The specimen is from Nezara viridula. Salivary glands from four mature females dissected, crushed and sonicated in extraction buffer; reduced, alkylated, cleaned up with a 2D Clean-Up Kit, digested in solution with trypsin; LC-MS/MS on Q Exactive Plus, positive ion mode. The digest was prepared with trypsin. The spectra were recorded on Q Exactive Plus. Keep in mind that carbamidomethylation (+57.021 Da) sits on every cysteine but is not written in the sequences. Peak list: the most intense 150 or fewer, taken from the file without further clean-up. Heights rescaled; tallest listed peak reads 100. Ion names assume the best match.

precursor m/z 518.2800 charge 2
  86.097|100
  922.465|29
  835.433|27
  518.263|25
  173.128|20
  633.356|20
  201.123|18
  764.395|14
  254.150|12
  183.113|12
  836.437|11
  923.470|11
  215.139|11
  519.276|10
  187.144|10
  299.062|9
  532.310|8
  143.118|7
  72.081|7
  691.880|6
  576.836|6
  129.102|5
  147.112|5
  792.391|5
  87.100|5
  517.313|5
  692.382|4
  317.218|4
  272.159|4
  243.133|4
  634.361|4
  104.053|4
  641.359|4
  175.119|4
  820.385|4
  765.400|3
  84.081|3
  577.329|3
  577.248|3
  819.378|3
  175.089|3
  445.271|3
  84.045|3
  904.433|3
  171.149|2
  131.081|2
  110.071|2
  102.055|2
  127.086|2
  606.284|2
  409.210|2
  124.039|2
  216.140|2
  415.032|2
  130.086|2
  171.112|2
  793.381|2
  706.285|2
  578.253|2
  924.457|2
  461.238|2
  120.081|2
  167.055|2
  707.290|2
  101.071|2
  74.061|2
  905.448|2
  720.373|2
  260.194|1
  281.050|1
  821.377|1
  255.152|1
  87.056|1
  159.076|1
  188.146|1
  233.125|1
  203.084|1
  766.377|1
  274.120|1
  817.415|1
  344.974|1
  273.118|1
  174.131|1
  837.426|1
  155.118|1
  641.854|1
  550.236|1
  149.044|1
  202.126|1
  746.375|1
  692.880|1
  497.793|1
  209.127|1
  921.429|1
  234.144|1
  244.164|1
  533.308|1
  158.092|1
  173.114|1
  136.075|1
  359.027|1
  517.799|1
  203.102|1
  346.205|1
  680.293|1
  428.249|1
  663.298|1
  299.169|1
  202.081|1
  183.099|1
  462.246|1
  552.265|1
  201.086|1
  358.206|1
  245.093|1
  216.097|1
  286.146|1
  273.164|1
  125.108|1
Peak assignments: 147.112 y1 +K, 260.194 y2 +I, 317.218 y3 +G, 445.271 y4 +Q, 532.310 y5 +S, 633.356 y6 +T, 764.395 y7 +M, 835.433 y8 +A, 922.465 y9 +S, 201.123 b2 +IS, 272.159 b3 +A, 129.102 y1-H2O, 130.086 y1-NH3, 428.249 y4-NH3, 817.415 y8-H2O, 409.210 y8-H2O++, 183.113 b2-H2O, 254.150 b3-H2O, 173.128 a2, 244.164 a3, 131.081 int(SA-CO), 143.118 int(GI-CO), 159.076 int(SA), 171.112 int(GI), 175.089 int(AM-CO), 203.084 int(AM), 216.097 int(SQ), 273.118 int(SQG), 299.169 int(QGI), 74.061 immonium T, 84.045 immonium Q-NH3, 84.081 immonium K-NH3, 86.097 immonium L/I, 101.071 immonium Q, 104.053 immonium M, 87.100 immonium L/I M+1, 174.131 a2 M+1, 202.126 b2 M+1, 255.152 b3-H2O M+1, 273.164 b3 M+1, 533.308 y5 M+1, 634.361 y6 M+1, 765.400 y7 M+1, 836.437 y8 M+1, 923.470 y9 M+1
Top candidate: ISAMTSQGIK
Probability: 0.99
Modified residues: none
Calculated monoisotopic mass: 1034.5430 Da
Mass error: +2.3 ppm
Share of listed intensity explained: 65%
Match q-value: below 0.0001
Protein's organism: Nezara viridula
Observed mass: 1034.545 Da